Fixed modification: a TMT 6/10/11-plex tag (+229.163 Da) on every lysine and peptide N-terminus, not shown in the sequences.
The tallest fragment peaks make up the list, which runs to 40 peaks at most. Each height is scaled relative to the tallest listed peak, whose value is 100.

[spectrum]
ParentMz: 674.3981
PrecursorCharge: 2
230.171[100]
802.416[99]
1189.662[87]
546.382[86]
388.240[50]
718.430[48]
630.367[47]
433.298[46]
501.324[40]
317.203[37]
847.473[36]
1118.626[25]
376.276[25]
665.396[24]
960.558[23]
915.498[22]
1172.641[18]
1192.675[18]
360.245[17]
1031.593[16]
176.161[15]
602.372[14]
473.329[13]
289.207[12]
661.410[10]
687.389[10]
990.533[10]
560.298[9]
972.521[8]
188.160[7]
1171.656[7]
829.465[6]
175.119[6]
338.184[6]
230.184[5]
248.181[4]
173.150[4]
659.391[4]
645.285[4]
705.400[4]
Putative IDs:
#1 SALEGDIGK - near certain
Mods: only the fixed ones
Chemical formula: C53[13C]8H104N12[15N]2O19
Theoretical neutral mass: 1346.7811 Da
Mass error: +0.4 ppm
Intensity explained: 78%
Backbone bonds with an ion: 8 of 8
Protein's organism: Canis lupus
Assignments:
- 230.17: intact tag
- 289.21: a1
- 317.20: b1
- 360.25: a2
- 376.28: y1
- 388.24: b2
- 433.30: y2
- 473.33: a3
- 501.32: b3
- 546.38: y3
- 602.37: a4
- 630.37: b4
- 659.39: a5
- 661.41: y4
- 665.40: p-H2O++
- 687.39: b5
- 718.43: y5
- 802.42: b6
- 829.47: y6-H2O
- 847.47: y6
- 915.50: b7
- 960.56: y7
- 972.52: b8
- 1031.59: y8

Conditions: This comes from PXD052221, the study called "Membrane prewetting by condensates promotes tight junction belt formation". Sample source (organism): Canis lupus familiaris. Sample conditions: strain: MDCK-II. Protein digestion was performed with trypsin. Instrument of acquisition: Orbitrap Fusion Lumos.